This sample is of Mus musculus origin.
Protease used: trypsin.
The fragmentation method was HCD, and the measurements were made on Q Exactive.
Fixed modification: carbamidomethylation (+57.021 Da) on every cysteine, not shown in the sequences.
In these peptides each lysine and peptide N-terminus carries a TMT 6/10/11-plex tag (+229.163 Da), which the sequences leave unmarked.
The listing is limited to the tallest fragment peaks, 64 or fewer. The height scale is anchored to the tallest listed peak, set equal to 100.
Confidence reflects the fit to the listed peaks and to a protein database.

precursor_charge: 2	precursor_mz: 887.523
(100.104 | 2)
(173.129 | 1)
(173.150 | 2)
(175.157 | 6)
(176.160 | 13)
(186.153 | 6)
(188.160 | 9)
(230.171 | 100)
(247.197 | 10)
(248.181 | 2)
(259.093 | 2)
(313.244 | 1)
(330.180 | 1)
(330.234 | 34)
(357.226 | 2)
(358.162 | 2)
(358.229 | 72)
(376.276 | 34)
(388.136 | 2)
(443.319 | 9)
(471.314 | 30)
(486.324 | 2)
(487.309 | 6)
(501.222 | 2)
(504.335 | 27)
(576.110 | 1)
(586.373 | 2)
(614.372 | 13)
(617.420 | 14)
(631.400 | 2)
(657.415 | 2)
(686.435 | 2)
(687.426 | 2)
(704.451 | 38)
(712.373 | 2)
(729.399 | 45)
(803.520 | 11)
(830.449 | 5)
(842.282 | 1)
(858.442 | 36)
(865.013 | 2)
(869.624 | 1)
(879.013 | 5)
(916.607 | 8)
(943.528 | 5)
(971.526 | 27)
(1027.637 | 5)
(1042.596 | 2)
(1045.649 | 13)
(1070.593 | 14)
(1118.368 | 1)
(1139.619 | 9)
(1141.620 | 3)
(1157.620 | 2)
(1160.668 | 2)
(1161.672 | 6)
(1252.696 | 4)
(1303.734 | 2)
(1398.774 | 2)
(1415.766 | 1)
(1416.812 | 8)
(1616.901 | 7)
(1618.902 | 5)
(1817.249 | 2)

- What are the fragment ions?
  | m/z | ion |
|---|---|
| 376.276 | y1 |
| 504.335 | y2 |
| 617.420 | y3 |
| 704.451 | y4 |
| 803.520 | y5 |
| 916.607 | y6 |
| 1045.649 | y7 |
| 1160.668 | y8 |
| 1303.734 | y9 |
| 1416.812 | y10 |
| 358.229 | b1 |
| 471.314 | b2 |
| 614.372 | b3 |
| 729.399 | b4 |
| 858.442 | b5 |
| 971.526 | b6 |
| 1070.593 | b7 |
| 1157.620 | b8 |
| 1398.774 | b10 |
| 486.324 | y2-H2O |
| 487.309 | y2-NH3 |
| 686.435 | y4-H2O |
| 687.426 | y4-NH3 |
| 1027.637 | y7-H2O |
| 712.373 | b4-NH3 |
| 1139.619 | b8-H2O |
| 1252.696 | b9-H2O |
| 330.234 | a1 |
| 443.319 | a2 |
| 586.373 | a3 |
| 830.449 | a5 |
| 943.528 | a6 |
| 1042.596 | a7 |
| 879.013 | prec-NH3++ |
| 259.093 | int. E[Methyl]D |
| 358.162 | int. DEL |
| 388.136 | int. E[Methyl]DE |
| 501.222 | int. LE[Methyl]DE |
| 230.171 | cleaved tag |

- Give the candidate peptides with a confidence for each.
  {"QLE[Methyl]DELVSLQK": "probable, 90%"}